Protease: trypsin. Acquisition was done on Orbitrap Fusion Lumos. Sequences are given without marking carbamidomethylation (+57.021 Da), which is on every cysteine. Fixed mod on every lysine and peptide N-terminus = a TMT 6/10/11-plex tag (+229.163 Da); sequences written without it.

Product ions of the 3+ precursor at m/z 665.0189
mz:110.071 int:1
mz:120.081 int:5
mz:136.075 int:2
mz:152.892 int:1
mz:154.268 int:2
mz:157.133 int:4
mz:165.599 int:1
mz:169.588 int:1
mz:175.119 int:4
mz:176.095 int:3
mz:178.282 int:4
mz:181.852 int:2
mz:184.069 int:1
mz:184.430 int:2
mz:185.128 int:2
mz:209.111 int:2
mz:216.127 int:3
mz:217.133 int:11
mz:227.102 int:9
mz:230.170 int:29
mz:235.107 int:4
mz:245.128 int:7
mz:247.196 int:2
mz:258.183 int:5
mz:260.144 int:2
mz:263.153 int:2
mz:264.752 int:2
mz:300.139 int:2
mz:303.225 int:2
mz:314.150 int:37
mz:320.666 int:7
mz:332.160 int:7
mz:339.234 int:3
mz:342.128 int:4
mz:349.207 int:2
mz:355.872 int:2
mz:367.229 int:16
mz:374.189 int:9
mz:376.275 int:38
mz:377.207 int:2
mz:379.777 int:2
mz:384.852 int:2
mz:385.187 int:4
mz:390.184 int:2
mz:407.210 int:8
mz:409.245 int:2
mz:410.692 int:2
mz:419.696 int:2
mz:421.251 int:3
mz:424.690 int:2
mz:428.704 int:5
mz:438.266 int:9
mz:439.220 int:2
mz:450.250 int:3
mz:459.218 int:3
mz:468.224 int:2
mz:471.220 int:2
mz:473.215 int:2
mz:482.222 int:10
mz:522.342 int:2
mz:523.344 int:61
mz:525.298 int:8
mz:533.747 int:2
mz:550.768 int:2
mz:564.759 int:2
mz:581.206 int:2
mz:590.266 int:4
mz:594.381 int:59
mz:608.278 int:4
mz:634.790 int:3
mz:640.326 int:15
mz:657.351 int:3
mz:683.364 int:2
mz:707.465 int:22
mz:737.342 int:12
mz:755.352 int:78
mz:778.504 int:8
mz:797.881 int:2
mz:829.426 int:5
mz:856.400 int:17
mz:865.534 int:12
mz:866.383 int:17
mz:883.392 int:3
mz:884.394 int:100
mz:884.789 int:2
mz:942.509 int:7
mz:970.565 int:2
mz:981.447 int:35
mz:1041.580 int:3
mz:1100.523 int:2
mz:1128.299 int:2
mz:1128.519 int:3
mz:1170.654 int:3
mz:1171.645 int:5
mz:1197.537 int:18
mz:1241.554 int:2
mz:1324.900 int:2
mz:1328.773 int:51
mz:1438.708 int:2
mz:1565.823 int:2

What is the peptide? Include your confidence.
  HASDDEPFSALAFK - 99%

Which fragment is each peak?
  376.275 y1
  523.344 y2
  594.381 y3
  707.465 y4
  778.504 y5
  865.534 y6
  367.229 b1
  438.266 b2
  525.298 b3
  263.153 b3²⁺
  640.326 b4
  320.666 b4²⁺
  755.352 b5
  884.394 b6
  981.447 b7
  1128.519 b8
  564.759 b8²⁺
  608.278 b9²⁺
  737.342 b5-H2O
  866.383 b6-H2O
  482.222 b7-H2O²⁺
  1197.537 b9-H2O
  634.790 b10-H2O²⁺
  339.234 a1
  856.400 a6
  1100.523 a8
  157.133 int AL-CO
  185.128 int AL
  217.133 int PF-CO
  227.102 int EP
  235.107 int FS
  245.128 int PF
  314.150 int PFS-H2O
  332.160 int PFS
  342.128 int DEP
  110.071 immonium H
  120.081 immonium F
  230.170 intact tag